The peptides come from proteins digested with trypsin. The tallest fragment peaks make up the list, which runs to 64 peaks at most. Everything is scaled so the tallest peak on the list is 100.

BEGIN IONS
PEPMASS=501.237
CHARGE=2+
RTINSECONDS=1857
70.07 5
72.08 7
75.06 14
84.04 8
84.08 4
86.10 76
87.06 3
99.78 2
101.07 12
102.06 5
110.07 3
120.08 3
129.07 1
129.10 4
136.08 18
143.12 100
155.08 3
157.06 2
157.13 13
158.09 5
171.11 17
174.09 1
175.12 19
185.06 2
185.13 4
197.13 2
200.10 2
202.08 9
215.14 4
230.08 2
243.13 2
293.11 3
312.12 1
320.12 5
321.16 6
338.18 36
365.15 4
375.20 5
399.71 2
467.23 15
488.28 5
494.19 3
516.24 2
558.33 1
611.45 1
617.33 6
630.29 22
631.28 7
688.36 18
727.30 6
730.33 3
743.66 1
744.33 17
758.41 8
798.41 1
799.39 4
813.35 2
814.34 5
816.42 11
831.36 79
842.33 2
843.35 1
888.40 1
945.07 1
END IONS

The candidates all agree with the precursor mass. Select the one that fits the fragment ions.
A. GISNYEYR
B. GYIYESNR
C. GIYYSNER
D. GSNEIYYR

A; GISNYEYR. Matched ions (b and y): 7 for A, 1 for B, 3 for C and 2 for D.

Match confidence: high
Identified fragments: y1 (175.12); y2 (338.18); y3 (467.23); y4 (630.29); y5 (744.33); y6 (831.36); b2 (171.11); y1-17 (158.09); y2-17 (321.16); y5-17 (727.30); y6-18 (813.35); y6-17 (814.34); a2 (143.12); internal SN-28 (174.09); internal SN (202.08); internal YE (293.11); internal SNY (365.15); internal SNYE (494.19); imm. E-18 (84.04); imm. L/I (86.10); imm. N (87.06); imm. E (102.06); imm. Y (136.08)